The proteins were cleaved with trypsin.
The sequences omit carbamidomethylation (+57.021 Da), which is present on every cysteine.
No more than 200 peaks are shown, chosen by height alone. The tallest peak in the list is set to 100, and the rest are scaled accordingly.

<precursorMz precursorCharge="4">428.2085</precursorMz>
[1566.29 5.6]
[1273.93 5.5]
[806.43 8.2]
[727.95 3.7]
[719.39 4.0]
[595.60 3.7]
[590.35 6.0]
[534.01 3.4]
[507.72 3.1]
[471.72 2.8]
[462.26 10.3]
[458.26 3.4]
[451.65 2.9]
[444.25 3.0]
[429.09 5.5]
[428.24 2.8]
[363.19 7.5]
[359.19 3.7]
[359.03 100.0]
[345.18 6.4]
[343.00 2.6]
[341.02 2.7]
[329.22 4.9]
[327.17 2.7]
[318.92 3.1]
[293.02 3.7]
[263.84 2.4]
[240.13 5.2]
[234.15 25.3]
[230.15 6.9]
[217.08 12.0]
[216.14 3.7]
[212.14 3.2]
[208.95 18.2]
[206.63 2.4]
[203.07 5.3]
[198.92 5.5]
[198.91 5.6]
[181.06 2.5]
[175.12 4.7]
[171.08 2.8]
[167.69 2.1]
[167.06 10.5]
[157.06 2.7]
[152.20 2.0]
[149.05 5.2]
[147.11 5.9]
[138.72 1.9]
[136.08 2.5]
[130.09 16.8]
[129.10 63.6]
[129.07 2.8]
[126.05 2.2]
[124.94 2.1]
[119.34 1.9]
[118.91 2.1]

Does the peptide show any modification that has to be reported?
No modifications to list.

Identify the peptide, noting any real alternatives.
TKEVSDDESEKVESK
Certainty: 99%
Could also be: none close

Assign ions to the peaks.
129.10 y1-H2O+, 130.09 y1-NH3+, 147.11 y1+, 212.14 b2-H2O+, 216.14 y2-H2O+, 230.15 b2+, 234.15 y2+, 345.18 y3-H2O+, 359.19 b3+, 363.19 y3+, 444.25 y4-H2O+, 458.26 b4+, 462.26 y4+, 590.35 y5+, 719.39 y6+, 806.43 y7+